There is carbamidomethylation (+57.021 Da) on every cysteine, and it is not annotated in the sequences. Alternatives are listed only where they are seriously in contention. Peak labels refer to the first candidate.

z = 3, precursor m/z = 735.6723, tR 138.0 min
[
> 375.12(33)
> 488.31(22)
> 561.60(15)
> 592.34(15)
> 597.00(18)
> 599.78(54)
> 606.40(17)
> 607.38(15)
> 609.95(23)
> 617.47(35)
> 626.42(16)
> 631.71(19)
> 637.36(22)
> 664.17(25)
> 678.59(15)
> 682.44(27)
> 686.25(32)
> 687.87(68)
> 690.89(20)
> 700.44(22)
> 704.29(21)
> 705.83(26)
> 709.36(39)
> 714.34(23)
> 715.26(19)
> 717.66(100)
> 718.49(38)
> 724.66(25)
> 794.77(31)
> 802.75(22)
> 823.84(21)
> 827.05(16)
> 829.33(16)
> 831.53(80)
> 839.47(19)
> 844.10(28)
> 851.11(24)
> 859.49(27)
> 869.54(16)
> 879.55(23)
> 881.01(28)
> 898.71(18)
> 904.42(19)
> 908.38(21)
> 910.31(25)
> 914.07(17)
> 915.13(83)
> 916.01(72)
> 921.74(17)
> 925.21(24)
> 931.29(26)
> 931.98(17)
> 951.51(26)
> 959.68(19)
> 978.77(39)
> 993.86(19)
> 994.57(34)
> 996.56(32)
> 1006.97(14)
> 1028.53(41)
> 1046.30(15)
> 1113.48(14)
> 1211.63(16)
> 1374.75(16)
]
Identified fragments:
  375.12 y(3)
  488.31 y(4)
  606.40 b(10)++
  617.47 y(5)
  682.44 b(5)
  687.87 b(11)++
  794.77 b(13)++
  831.53 y(7)
  844.10 y(14)++
  859.49 b(14)++
  951.51 b(16)++
  994.57 y(8)
  996.56 b(8)
  1211.63 b(10)
  1374.75 b(11)
Proposed sequence: FEELYNEASQYVDELAER (0.99)
PTMs: none
Chemical formula: C97H141N23O36
Error: +1.9 ppm
Matched intensity: 28%
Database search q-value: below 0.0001
From protein: Ferritin/DPS domain-containing protein (NWMN_2043, A0A0H3KI14)
Taxon: Staphylococcus aureus
Order not shown by the fragments: F1-L4, N6-A8, S9-Q10, V12-D13, E17-R18

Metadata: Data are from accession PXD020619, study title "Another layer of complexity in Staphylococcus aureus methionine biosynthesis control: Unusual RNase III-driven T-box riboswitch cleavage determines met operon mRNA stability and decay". Material from Staphylococcus aureus subsp. aureus str. Newman was analysed. The enzyme used for digestion was trypsin. The spectra were recorded with CID fragmentation. The fragment scans are low resolution (about ±0.5 m/z).